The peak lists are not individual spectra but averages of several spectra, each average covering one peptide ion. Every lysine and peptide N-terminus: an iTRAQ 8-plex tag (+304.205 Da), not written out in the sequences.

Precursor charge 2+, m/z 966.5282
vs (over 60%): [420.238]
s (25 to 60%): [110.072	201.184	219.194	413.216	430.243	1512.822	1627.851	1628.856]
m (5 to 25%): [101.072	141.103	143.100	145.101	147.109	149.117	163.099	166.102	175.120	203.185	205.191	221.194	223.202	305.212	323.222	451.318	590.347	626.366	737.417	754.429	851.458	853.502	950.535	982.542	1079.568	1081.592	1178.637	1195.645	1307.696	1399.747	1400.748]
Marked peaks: 175.120 = y1; 430.243 = y4; 626.366 = y6; 754.429 = y7; 853.502 = y8; 982.542 = y9; 1081.592 = y10; 1195.645 = y11; 1399.747 = y13; 1512.822 = y14; 420.238 = b1; 590.347 = b3; 737.417 = b4; 851.458 = b5; 950.535 = b6; 1079.568 = b7; 1178.637 = b8; 413.216 = y4-NH3; 101.072 = imm Q; 305.212 = cleaved tag; 1400.748 = y13 isotope
Candidate: DLGFNVEVQPVPGTR
Conf.: high
Mods: only the fixed ones; Calculated mass: 1931.0419 Da; Backbone bonds with an ion: 11 of 14; Species: Escherichia coli; Order not shown by the fragments: P10-V11, P12-T14

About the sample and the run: The sample is from Escherichia coli. Fragmentation was carried out by HCD.